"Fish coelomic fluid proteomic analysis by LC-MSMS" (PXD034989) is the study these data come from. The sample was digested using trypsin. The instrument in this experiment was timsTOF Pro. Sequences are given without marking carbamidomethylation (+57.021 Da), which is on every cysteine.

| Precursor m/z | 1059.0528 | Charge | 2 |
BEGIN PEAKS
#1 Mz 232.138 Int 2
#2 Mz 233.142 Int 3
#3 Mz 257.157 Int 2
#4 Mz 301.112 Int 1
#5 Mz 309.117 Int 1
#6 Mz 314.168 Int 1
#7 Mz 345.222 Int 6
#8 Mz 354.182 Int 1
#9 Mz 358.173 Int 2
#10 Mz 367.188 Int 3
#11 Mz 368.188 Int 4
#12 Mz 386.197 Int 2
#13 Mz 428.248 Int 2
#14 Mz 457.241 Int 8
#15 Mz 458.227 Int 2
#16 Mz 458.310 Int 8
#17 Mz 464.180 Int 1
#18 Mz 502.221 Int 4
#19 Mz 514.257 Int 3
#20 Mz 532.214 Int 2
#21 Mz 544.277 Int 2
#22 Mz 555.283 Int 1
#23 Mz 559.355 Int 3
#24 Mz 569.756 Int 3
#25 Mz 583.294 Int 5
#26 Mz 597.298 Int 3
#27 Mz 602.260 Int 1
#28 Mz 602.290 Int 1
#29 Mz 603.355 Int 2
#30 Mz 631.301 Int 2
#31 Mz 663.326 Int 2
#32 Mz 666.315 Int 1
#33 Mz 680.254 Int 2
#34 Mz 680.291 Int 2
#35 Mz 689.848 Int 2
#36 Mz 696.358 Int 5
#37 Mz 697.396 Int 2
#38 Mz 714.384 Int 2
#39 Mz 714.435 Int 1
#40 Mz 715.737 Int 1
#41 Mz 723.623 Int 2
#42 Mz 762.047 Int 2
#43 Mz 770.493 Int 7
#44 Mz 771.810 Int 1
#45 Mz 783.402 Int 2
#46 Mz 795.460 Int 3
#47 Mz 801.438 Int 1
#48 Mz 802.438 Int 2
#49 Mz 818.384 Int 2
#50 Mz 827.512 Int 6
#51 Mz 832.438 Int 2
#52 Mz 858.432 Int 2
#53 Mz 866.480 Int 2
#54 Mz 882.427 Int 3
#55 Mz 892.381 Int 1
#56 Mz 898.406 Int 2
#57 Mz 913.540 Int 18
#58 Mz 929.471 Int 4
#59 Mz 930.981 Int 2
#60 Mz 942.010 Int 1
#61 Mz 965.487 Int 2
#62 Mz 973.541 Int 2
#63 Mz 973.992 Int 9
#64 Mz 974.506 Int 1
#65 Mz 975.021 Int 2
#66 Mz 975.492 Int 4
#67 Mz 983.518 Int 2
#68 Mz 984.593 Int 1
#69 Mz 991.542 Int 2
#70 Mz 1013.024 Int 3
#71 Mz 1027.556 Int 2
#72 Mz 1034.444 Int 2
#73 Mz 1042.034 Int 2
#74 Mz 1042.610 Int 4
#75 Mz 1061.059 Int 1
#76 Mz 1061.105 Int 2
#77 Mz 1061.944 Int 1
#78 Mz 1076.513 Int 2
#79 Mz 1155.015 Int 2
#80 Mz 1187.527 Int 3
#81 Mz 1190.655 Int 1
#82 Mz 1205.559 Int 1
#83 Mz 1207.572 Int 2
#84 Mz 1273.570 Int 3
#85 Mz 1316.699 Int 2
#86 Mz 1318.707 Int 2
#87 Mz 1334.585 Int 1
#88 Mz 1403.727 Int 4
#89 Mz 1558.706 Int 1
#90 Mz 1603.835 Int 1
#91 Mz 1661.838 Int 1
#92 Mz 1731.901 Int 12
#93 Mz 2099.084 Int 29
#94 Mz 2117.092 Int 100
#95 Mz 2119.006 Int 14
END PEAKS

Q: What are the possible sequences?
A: AVSQAGSLSQM(+15.99)GASGPLTLLGR
Probability: 0.99
Close rivals: -

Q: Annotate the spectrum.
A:
y2: 232.138
y3: 345.222
b4-H2O: 368.188
b4: 386.197
b5: 457.241
y4: 458.310
b6: 514.257
y5: 559.355
b7-H2O: 583.294
b8-H2O: 696.358
b8: 714.384
b9-H2O: 783.402
y16++: 802.438
y9: 913.540
b10: 929.471
y20-NH3++: 965.487
y20++: 973.992
y10: 984.593
b11: 1076.513
b13-NH3: 1187.527
b14-H2O: 1273.570
y13: 1316.699
y14: 1403.727
y16: 1603.835
y18: 1731.901
parent: 2117.092

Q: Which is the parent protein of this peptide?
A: Apomucin-like isoform X1 (LOC113054250, A0A6P6KVN5, Carassius auratus), residues 361 to 382.

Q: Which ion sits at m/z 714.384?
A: The identity of the m/z 714.384 peak is b8: the first 8 residues (AVSQAGSL), charge 1+.

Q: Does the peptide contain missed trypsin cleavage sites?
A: None were missed.